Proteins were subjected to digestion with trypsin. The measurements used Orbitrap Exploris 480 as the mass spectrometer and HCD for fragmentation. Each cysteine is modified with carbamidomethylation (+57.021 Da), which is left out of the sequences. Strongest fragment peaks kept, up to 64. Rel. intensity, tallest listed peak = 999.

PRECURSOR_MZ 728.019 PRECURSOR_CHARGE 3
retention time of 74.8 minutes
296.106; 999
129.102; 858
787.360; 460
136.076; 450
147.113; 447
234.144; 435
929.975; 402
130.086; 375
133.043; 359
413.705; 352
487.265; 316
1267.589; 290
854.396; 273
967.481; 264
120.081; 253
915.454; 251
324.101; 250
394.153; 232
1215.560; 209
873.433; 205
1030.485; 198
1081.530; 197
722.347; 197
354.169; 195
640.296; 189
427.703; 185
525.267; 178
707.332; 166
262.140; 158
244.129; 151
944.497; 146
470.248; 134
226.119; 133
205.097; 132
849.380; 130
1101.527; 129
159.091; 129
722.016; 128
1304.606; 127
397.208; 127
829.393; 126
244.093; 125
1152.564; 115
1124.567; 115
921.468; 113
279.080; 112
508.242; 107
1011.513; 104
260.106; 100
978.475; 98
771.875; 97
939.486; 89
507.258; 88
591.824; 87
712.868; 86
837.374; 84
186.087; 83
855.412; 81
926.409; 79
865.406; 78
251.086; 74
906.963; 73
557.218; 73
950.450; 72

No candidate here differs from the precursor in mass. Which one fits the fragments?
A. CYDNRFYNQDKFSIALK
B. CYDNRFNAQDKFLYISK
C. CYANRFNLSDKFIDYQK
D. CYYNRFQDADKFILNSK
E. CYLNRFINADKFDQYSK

Result: E, CYLNRFINADKFDQYSK. Match counts for b and y ions: 5 for A, 5 for B, 5 for C, 5 for D and 24 for E.

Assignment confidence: 0.99
Matched peaks: 120.081 = immonium F, 129.102 = y1-H2O, 130.086 = y1-NH3, 133.043 = a1, 136.076 = immonium Y, 147.113 = y1, 186.087 = int. NA, 234.144 = y2, 244.093 = int. DQ, 244.129 = int. DK, 296.106 = a2, 324.101 = b2, 354.169 = b5^2, 397.208 = y3, 427.703 = b6^2, 507.258 = y4-H2O, 508.242 = y4-NH3, 525.267 = y4, 640.296 = y5, 707.332 = b5, 722.016 = precursor-H2O^3, 722.347 = precursor-NH3^3, 771.875 = b12^2, 787.360 = y6, 829.393 = b13^2, 837.374 = b6-NH3, 854.396 = b6, 873.433 = y14^2, 915.454 = y7, 921.468 = y15-NH3^2, 929.975 = y15^2, 939.486 = a7, 950.450 = b7-NH3, 967.481 = b7, 1011.513 = y16^2, 1030.485 = y8, 1081.530 = b8, 1101.527 = y9, 1124.567 = a9, 1152.564 = b9, 1215.560 = y10, 1267.589 = b10